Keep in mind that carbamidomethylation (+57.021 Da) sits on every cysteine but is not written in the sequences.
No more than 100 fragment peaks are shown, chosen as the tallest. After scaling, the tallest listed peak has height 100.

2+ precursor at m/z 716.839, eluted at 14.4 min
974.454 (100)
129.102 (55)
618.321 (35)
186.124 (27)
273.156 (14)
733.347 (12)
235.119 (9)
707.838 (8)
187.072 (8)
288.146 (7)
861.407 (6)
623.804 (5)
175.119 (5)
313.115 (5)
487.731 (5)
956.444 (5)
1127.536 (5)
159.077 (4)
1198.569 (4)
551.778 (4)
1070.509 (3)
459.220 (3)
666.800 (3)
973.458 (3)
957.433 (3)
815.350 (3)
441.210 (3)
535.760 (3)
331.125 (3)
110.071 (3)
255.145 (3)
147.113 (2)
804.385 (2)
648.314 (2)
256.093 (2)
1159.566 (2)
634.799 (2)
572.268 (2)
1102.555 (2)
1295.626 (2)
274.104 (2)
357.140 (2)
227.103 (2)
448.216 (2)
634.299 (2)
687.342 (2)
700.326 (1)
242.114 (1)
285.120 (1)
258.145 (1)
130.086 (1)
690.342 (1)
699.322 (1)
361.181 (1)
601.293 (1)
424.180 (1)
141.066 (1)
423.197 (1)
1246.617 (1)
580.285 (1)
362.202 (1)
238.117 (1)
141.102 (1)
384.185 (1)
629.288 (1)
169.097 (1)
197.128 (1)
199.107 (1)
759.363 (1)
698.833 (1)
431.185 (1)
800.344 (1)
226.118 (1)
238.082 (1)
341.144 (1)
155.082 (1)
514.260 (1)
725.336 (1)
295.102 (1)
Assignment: HPAGPPGEAQEGSAK
Match probability: 90%
Modifications: none
Theoretical neutral mass: 1431.6743 Da
Explained intensity: 27%
Protein match: LLGL scribble cell polarity complex component 2 (LLGL2, Q6P1M3)
Residues: 668-682
Neutral mass: 1431.663 Da
Matched peaks: y1 (147.113) | y4 (362.202) | y7 (690.342) | y10 (973.458) | y11 (1070.509) | y11++ (535.760) | y12 (1127.536) | y13 (1198.569) | y14 (1295.626) | y14++ (648.314) | b2 (235.119) | y1-H2O (129.102) | y1-NH3 (130.086) | y6-H2O (601.293) | b3-H2O (288.146) | b8-H2O (725.336) | prec-H2O++ (707.838) | H immonium (110.071)

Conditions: Sample origin: Homo sapiens. For digestion, trypsin was used. MS2 fragmentation method: HCD.